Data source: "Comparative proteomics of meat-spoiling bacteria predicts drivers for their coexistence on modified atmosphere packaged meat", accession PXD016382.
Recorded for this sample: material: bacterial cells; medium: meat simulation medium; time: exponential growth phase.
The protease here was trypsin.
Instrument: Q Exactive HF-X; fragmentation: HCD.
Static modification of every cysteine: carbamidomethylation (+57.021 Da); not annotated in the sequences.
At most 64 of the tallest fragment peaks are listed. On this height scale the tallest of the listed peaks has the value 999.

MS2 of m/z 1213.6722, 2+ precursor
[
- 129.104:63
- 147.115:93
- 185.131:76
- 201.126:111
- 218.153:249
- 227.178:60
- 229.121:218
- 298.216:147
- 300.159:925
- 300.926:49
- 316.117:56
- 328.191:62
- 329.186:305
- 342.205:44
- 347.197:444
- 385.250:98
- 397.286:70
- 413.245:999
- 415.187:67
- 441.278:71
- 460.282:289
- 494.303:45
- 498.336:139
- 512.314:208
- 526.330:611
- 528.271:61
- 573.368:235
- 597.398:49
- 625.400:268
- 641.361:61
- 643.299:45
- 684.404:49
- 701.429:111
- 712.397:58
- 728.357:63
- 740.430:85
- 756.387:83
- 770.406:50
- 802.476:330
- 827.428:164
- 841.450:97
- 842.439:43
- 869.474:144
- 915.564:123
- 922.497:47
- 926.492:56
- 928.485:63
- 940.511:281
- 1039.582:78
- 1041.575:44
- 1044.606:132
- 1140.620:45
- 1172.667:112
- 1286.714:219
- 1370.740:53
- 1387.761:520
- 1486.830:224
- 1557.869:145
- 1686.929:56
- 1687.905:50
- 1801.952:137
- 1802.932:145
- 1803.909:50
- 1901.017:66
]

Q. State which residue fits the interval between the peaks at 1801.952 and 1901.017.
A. Gap 99.065: valine (V), residue mass 99.068.

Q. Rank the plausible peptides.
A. DIALLVDEAVTNQEITQLIEAK (99%)

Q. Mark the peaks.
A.
ion	m/z
y1-H2O	129.104
y1	147.115
internal IA	185.131
a2	201.126
y2	218.153
internal LL	227.178
b2	229.121
internal IAL	298.216
b3	300.159
internal DEA	316.117
internal LVD	328.191
y3-H2O	329.186
y3	347.197
a4	385.250
internal ALLV	397.286
b4	413.245
internal VDEA	415.187
internal LLVD	441.278
y4	460.282
a5	498.336
b5	526.330
y5	573.368
b6	625.400
y6-NH3	684.404
y6	701.429
b7	740.430
y7	802.476
b8	869.474
y8	915.564
b9-H2O	922.497
b9	940.511
b10	1039.582
y9	1044.606
b11	1140.620
y10	1172.667
y11	1286.714
y12-NH3	1370.740
y12	1387.761
y13	1486.830
y14	1557.869
y16	1801.952
y17	1901.017

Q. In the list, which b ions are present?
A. b2, b3, b4, b5, b6, b7, b8, b9, b10 and b11.

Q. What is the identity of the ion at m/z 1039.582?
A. Peak at m/z 1039.582, assigned b10: the first 10 residues (DIALLVDEAV), charge 1+.